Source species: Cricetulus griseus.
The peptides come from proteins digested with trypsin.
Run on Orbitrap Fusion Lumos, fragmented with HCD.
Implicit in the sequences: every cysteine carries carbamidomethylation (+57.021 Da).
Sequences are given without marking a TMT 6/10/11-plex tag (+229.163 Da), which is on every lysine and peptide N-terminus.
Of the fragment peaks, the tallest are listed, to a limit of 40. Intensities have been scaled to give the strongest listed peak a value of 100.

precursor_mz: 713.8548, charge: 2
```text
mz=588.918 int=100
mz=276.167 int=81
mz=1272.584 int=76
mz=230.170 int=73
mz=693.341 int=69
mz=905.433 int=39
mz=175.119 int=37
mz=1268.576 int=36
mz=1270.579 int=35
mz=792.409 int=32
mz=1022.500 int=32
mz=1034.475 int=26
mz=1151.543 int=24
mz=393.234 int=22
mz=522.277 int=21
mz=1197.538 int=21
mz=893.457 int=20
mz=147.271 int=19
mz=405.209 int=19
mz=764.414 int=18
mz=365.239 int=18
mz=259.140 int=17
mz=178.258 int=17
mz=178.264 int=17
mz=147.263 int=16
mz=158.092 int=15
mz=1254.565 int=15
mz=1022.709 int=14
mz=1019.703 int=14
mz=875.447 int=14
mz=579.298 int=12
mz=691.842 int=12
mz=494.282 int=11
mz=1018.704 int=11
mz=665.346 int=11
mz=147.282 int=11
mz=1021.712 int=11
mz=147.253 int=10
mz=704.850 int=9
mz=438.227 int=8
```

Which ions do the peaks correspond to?
175.12 y1, 276.17 y2, 405.21 y3, 905.43 y8, 1034.48 y9, 393.23 b1, 522.28 b2, 579.30 b3, 693.34 b4, 792.41 b5, 893.46 b6, 1022.50 b7, 1151.54 b8, 158.09 y1-NH3, 259.14 y2-NH3, 875.45 b6-H2O, 365.24 a1, 494.28 a2, 665.35 a4, 764.41 a5, 704.85 precursor-H2O^2, 230.17 whole tag

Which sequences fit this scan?
YEGNVTEETR
Confidence: 0.99